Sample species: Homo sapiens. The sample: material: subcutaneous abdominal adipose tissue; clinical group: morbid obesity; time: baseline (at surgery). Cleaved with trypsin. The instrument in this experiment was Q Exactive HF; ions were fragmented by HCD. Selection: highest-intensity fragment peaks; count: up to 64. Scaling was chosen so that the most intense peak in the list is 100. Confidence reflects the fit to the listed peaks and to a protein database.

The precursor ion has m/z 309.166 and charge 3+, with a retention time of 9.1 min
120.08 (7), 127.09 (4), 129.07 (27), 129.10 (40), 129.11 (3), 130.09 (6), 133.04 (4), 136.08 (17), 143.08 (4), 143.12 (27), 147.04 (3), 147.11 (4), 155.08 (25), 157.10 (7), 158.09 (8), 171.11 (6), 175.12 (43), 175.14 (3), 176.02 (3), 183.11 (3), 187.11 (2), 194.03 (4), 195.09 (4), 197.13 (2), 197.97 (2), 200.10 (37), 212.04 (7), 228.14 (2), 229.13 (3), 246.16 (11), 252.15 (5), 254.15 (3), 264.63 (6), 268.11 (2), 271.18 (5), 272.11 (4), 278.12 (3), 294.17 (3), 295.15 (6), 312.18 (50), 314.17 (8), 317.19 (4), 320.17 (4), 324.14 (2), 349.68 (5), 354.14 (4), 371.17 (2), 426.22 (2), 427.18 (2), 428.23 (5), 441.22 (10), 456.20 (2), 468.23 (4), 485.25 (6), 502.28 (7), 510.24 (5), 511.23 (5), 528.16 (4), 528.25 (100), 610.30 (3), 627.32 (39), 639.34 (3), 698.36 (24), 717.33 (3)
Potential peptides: {"VGAAVSEHR": "99%"}
Mods: none
Molecular formula: C38H64N14O13
Theoretical neutral mass: 924.4777 Da
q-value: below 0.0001
Protein's organism: Homo sapiens
Neutral mass: 924.476 Da
Peaks accounted for: y1 = 175.12; y2 = 312.18; y3 = 441.22; y4 = 528.25; y4++ = 264.63; y5 = 627.32; y5++ = 314.17; y6 = 698.36; y6++ = 349.68; b2 = 157.10; b3 = 228.14; y1-NH3 = 158.09; y2-H2O = 294.17; y2-NH3 = 295.15; y4-H2O = 510.24; y4-NH3 = 511.23; y5-NH3 = 610.30; a2 = 129.10; internal-GA = 129.07; internal-AA = 143.08; internal-AV-CO = 143.12; internal-AV = 171.11; internal-VS = 187.11; internal-GAA = 200.10; internal-SEH = 354.14; immonium R = 129.11